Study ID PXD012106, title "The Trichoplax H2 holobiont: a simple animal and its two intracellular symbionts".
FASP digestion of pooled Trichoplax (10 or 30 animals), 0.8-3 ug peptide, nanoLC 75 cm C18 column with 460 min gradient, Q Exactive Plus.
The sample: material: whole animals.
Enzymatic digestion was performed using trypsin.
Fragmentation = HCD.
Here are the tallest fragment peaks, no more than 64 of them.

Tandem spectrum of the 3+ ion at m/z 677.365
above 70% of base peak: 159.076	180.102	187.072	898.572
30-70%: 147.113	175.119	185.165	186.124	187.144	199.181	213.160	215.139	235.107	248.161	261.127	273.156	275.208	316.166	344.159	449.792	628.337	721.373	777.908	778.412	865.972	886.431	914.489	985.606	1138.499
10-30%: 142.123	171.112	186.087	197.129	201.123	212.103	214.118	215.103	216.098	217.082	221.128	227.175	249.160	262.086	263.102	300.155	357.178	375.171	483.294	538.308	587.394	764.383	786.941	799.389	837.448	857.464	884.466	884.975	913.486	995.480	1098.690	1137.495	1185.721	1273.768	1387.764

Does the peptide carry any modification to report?
None.

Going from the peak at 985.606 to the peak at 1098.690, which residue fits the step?
The step is 113.084; leucine or isoleucine (L/I) has residue mass 113.084 and matches it.

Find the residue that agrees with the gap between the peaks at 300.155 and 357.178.
Gap of 57.023 observed, consistent with residue mass 57.021 for glycine (G).

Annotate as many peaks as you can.
147.113 -> y1 +K; 275.208 -> y2 +K; 587.394 -> y5 +QAI; 898.572 -> y8 +PTI; 449.792 -> y8^2; 985.606 -> y9 +S; 1098.690 -> y10 +L; 1185.721 -> y11 +S; 786.941 -> y15^2; 865.972 -> y17^2 +GT; 187.072 -> b2 +DA; 300.155 -> b3 +L; 357.178 -> b4 +G; 778.412 -> y15-NH3^2; 857.464 -> y17-NH3^2; 159.076 -> a2; 344.159 -> int(GTNA)

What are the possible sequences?
DALGTNADSSLSPTIQAIKK [near certain]

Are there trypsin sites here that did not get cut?
Number missed: 1, directly after K19.

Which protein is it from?
Delta-aminolevulinic acid dehydratase (TRIADDRAFT_20853, B3RN84, Trichoplax adhaerens), residues 84 to 103.

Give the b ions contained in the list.
b2, b3 and b4.

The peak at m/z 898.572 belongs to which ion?
You are looking at y8 at m/z 898.572, which corresponds to the last 8 residues (PTIQAIKK), charge 1+.